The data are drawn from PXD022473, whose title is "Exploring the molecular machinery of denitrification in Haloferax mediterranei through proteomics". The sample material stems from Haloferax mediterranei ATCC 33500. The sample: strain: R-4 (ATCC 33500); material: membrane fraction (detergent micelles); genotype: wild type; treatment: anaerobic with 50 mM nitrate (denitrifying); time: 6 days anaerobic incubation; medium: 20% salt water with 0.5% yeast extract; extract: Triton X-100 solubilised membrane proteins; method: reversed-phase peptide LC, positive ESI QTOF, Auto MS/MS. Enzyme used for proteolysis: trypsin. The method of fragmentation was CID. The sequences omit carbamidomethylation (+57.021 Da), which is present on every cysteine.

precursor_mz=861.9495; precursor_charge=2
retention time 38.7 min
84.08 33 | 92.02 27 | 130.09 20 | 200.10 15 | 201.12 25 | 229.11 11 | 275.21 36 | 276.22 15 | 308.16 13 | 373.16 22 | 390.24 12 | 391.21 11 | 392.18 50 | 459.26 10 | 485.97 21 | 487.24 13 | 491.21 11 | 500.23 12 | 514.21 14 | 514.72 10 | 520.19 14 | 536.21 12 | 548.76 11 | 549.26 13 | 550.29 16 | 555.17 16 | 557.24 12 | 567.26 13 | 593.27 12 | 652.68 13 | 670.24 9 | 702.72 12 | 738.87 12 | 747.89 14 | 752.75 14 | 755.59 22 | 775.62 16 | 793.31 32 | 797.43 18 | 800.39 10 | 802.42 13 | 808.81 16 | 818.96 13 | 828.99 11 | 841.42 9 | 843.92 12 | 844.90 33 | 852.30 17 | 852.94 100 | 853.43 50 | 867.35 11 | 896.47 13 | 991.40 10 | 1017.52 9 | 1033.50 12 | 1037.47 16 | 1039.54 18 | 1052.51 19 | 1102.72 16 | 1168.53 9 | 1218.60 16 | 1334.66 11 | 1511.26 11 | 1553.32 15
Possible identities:
  EVYIGQHELYTDKK (90%)
Formula: C78H119N19O25
Explained intensity: 33%
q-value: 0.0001
Species: Haloferax mediterranei
Neutral mass: 1721.884 Da
Fragment annotation: 275.21 (y2), 390.24 (y3), 896.47 (y7), 797.43 (y13^2), 392.18 (b3), 130.09 (y1-NH3), 1052.51 (b9-NH3), 201.12 (a2), 852.94 (prec-H2O^2), 853.43 (prec-NH3^2), 84.08 (Imm-K-NH3)